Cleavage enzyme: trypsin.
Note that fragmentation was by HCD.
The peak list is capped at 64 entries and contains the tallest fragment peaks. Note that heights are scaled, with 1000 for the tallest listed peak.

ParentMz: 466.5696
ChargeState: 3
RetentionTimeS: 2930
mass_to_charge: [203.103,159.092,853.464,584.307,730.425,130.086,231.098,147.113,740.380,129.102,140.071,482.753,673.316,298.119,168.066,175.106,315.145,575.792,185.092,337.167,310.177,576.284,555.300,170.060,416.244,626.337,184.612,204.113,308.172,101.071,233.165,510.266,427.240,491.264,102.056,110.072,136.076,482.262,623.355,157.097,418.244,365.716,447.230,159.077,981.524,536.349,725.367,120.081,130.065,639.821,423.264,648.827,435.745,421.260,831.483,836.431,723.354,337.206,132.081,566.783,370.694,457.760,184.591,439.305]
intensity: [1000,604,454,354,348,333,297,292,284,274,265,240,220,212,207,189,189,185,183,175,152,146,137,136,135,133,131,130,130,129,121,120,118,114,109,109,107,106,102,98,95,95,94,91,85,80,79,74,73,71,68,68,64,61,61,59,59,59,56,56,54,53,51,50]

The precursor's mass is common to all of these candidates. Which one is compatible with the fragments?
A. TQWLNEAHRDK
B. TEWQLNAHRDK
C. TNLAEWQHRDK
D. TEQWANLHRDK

Answer: B
Matching b and y ions: 5 for A, 13 for B, 4 for C and 8 for D.

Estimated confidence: 99%
Peak annotations:
a2 203.103
immonium W 159.092
y7 853.464
y9++ 584.307
y1-NH3 130.086
b2 231.098
y1 147.113
y6 740.380
y1-H2O 129.102
y8-NH3++ 482.753
int WQ 315.145
y9-NH3++ 575.792
y4 555.300
y5 626.337
immonium Q 101.071
y7++ 427.240
y8++ 491.264
immonium E 102.056
immonium H 110.072
y8-H2O++ 482.262
y3 418.244
y8 981.524
y10-H2O++ 639.821
y10++ 648.827
y7-NH3 836.431
y6-NH3 723.354
y6++ 370.694